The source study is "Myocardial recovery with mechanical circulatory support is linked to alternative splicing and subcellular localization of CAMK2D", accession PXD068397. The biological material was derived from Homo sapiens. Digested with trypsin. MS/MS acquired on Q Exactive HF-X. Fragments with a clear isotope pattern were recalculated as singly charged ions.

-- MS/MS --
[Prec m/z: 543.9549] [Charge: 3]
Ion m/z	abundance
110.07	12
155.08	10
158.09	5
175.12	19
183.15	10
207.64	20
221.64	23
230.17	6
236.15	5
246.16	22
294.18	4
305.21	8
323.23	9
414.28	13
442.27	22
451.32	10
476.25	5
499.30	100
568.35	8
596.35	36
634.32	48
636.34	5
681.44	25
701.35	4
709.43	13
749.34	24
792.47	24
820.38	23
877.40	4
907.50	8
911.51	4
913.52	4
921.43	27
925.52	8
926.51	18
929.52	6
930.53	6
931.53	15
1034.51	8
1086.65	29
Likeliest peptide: (tmtpro)-HGPLTADGTTEAR
Assignment confidence: almost certain, 99%
Also possible: none in contention
PTMs: a TMTpro tag on the N-terminus | Formula: C62[13C]7H113N19[15N]2O24 | Backbone bonds with an ion: 10 of 12 | Measured neutral mass: 1628.843 Da | Stretches of unproven order: G8-T9, T10-E11
Peak identities: {"y1 +R": 175.12, "y2 +A": 246.16, "y4 +TE": 476.25, "y6 +GT": 634.32, "y7 +D": 749.34, "y8 +A": 820.38, "y9 +T": 921.43, "y10 +L": 1034.51, "b1 +(tmtpro)-H": 442.27, "b1(2+)": 221.64, "b2 +G": 499.30, "b3 +P": 596.35, "b4 +L": 709.43, "y1-NH3": 158.09, "b5-H2O": 792.47, "a1": 414.28, "a3": 568.35, "a4": 681.44, "internal-GP": 155.08, "imm(H)": 110.07, "tag ion": 305.21}